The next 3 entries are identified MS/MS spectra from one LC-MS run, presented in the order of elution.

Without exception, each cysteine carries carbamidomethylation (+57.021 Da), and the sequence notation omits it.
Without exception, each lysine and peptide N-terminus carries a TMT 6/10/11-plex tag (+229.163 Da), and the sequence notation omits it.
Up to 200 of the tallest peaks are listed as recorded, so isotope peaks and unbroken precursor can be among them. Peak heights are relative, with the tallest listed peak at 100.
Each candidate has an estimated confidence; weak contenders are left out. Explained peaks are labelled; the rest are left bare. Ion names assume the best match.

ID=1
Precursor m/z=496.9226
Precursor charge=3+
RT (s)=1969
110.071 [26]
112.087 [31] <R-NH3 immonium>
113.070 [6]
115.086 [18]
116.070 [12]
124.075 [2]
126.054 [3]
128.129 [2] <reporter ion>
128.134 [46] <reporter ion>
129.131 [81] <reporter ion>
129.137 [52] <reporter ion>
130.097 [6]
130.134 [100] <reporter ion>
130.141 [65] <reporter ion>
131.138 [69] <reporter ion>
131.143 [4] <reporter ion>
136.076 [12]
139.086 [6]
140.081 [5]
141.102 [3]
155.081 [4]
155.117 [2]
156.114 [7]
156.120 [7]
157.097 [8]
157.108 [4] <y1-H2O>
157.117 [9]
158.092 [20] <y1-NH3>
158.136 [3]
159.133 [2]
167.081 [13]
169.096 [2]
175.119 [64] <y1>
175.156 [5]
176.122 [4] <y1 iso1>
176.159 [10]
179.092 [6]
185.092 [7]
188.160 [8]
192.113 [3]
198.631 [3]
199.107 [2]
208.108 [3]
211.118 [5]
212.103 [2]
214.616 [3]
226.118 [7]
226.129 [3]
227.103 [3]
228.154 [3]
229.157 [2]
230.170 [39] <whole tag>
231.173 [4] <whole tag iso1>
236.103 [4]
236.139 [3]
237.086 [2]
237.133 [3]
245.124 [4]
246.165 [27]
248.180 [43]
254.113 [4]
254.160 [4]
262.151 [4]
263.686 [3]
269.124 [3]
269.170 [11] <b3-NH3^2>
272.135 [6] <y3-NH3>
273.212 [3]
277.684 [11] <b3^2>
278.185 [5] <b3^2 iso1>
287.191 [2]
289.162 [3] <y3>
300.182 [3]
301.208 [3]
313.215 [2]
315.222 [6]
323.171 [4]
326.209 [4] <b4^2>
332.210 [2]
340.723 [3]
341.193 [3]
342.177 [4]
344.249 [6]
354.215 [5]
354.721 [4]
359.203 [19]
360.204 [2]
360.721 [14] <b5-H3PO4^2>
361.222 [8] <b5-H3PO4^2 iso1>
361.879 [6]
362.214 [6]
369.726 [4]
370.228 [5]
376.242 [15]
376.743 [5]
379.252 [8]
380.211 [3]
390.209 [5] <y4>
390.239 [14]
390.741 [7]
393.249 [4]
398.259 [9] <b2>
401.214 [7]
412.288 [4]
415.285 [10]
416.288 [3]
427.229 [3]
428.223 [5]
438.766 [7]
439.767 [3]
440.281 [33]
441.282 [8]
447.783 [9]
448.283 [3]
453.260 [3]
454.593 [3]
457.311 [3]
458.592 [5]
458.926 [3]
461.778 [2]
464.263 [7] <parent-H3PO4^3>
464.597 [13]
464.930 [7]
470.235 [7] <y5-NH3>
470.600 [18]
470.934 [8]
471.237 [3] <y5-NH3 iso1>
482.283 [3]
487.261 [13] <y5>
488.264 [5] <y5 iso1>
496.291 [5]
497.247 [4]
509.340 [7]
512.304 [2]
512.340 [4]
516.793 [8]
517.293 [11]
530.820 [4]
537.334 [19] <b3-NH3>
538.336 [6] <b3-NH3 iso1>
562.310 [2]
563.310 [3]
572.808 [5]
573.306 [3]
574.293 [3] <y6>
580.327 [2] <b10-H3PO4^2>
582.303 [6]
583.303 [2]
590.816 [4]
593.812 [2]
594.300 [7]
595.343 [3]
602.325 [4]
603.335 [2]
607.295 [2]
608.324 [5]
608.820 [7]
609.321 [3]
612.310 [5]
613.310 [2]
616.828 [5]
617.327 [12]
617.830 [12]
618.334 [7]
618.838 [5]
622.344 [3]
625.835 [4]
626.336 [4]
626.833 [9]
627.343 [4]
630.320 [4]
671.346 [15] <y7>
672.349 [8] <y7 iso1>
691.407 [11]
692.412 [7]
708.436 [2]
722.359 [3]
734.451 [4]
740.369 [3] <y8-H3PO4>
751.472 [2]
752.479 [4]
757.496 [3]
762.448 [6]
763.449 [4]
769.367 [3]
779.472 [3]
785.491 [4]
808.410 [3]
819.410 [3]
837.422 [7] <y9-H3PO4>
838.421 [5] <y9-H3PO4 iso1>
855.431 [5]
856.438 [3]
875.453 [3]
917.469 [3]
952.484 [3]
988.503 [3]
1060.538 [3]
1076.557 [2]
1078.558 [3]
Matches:
1. PARPS(+79.97)PSPTGGR: confident, 99%

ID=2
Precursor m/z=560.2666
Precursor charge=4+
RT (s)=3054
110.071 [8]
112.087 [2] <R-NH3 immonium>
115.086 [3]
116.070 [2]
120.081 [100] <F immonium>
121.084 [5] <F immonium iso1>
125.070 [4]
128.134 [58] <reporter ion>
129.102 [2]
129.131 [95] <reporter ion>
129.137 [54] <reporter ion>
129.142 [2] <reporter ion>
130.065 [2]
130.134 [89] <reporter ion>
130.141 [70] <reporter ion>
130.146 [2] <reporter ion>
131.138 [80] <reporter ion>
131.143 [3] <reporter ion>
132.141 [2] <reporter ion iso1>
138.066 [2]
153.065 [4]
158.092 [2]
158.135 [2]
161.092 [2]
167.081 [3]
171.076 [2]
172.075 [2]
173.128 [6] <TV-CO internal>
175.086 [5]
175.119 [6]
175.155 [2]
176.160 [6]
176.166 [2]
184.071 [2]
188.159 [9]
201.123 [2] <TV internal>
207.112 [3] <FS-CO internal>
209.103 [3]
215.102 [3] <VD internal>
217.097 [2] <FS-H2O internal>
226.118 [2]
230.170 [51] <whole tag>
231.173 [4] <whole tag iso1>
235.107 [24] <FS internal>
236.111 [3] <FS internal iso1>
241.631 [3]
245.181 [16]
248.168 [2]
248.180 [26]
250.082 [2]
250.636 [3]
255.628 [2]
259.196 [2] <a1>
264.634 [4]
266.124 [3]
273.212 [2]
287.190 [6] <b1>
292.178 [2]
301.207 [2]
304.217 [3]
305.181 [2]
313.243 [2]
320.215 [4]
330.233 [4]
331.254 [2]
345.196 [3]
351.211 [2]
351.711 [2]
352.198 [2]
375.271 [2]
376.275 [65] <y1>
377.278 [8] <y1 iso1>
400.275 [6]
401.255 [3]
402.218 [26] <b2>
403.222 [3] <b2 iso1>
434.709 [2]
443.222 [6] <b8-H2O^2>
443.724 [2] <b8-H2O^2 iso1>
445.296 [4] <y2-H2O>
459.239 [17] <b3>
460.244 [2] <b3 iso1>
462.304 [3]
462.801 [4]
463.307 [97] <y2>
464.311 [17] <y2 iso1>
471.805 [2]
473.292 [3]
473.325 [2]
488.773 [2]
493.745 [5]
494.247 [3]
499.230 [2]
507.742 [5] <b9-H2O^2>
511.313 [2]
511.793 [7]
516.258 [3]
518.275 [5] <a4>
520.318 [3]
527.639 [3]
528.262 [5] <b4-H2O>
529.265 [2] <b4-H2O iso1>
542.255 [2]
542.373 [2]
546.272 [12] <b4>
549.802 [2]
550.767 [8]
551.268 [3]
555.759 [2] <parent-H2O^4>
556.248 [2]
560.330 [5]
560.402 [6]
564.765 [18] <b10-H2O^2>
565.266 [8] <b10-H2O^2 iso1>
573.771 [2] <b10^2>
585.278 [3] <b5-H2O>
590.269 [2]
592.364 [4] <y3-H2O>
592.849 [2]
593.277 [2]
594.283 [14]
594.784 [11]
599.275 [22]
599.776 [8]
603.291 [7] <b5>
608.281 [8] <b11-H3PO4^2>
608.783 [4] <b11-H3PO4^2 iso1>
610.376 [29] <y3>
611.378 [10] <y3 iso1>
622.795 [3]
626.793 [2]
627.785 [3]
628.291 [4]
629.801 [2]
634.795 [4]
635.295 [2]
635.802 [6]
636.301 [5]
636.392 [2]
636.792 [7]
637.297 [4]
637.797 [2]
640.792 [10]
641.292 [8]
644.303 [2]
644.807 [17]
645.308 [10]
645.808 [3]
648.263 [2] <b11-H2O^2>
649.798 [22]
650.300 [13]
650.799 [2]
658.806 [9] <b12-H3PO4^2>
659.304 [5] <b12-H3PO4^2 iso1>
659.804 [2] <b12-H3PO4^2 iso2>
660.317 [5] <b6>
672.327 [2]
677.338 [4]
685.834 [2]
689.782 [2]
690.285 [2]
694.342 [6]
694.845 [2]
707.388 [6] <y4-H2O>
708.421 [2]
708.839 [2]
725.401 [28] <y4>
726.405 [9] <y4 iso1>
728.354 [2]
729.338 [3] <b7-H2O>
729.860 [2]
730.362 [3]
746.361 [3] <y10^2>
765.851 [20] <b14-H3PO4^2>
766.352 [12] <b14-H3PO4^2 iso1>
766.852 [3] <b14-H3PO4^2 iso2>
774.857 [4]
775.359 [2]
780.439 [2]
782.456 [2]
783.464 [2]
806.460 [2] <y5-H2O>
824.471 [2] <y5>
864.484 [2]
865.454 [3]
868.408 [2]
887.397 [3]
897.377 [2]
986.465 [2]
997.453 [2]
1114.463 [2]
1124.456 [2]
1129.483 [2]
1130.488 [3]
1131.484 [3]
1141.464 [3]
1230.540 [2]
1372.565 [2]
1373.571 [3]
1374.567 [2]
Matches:
1. GN(+0.98)GSGGSRENS(+79.97)TVDFSK: fairly confident, 90%

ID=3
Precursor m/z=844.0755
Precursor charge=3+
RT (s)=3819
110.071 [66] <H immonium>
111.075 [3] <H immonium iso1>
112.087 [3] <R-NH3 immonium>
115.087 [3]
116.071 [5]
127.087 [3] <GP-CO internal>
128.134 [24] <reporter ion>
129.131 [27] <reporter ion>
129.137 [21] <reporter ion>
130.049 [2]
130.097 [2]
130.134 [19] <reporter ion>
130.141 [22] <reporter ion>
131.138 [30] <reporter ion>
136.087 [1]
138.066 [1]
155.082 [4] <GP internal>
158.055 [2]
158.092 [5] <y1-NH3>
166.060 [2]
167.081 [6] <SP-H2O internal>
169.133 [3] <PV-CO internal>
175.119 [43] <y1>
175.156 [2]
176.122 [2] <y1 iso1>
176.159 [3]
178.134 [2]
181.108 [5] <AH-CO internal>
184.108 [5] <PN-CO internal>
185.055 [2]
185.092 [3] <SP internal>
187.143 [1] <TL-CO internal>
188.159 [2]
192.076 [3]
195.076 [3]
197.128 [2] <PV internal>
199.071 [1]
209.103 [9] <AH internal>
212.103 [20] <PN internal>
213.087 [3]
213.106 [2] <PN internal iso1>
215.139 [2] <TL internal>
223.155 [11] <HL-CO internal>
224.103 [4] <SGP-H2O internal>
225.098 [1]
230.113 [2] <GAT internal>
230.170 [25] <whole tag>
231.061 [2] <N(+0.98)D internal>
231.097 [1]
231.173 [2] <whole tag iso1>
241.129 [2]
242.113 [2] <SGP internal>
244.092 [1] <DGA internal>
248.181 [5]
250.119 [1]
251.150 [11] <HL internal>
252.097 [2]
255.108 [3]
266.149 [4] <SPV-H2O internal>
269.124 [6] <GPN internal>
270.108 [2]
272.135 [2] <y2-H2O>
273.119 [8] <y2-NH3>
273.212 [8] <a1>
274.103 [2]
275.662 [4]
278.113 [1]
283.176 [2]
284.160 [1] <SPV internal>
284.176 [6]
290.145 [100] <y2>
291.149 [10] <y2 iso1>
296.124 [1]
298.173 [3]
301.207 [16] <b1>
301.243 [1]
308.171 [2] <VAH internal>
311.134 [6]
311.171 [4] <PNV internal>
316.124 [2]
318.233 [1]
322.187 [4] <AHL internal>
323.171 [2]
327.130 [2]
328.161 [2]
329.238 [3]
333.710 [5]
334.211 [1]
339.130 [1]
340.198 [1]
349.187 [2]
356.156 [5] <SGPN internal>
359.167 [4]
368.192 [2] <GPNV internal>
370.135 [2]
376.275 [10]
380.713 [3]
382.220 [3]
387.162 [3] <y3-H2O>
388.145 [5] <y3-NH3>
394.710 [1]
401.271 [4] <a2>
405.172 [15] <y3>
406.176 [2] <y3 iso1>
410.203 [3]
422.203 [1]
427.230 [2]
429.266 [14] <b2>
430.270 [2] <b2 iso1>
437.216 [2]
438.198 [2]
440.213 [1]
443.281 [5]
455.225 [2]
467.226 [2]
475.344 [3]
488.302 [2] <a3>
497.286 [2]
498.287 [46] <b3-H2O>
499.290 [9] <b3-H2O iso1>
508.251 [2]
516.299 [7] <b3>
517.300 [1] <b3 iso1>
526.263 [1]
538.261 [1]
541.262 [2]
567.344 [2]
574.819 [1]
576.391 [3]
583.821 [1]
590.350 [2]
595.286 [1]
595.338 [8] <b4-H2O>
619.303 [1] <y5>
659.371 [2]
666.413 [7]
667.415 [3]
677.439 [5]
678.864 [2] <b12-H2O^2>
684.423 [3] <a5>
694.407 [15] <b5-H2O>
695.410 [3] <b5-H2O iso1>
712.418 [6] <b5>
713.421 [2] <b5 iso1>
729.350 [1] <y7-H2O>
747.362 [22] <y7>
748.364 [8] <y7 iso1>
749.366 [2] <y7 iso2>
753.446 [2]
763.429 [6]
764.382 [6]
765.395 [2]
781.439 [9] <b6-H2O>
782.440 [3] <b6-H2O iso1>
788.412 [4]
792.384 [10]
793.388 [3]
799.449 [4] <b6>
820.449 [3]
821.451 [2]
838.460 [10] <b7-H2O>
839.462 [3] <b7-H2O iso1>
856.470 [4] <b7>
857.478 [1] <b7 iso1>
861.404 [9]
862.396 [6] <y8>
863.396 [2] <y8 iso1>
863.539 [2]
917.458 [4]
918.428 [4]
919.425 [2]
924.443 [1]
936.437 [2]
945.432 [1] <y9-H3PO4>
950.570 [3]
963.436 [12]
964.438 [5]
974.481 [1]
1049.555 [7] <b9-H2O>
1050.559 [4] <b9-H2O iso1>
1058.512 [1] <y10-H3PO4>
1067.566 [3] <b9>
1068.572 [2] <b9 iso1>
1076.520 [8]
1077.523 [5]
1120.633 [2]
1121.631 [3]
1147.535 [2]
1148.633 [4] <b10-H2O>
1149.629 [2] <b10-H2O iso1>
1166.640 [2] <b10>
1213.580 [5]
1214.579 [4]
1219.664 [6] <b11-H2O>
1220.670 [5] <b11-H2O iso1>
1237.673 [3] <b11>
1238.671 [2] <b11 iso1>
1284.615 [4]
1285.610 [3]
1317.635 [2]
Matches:
1. AQSPVSGPNVAHLT(+79.97)DGATLN(+0.98)DR: fairly confident, 90%

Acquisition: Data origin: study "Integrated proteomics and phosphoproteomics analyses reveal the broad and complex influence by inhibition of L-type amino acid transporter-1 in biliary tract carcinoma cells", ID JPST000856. The sample originates from Homo sapiens. The sample: strain: KKU-100; material: biliary tract cancer cells; extract: IMAC phosphopeptide enrichment. Proteolysis was carried out with trypsin. Instrument | Q Exactive.